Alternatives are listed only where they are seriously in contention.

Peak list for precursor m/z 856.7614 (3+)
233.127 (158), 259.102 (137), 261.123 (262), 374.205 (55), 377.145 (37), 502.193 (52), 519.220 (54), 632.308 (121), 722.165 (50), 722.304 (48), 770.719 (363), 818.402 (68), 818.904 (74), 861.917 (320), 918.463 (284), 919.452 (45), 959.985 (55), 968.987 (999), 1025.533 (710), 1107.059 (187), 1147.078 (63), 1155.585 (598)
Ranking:
1. SGNPYITLSSQDINNKW(+31.99)DTVRK 30%
Neutral mass: 2567.262 Da
What each peak is: 818.40 is y13^2+, 861.92 is y14^2+ +S, 918.46 is y15^2+ +L, 968.99 is y16^2+ +T, 1025.53 is y17^2+ +I, 1107.06 is y18^2+ +Y, 1155.59 is y19^2+ +P, 259.10 is b3 +SGN, 519.22 is b5 +PY, 632.31 is b6 +I, 959.99 is y16-H2O^2+, 1147.08 is y19-NH3^2+, 502.19 is b5-NH3, 233.13 is int PY-CO, 261.12 is int PY, 374.21 is int PYI, 818.90 is y13^2+ iso1

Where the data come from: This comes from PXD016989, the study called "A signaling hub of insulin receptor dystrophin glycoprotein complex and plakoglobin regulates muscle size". The sample was taken from Mus musculus. Experimental condition: extract: anion exchange (Resource Q) protein complex fraction, SDS-PAGE lane in-gel digest. Enzymatic digestion was performed using trypsin. The peptide ions were fragmented by HCD; the mass spectrometer was Q Exactive.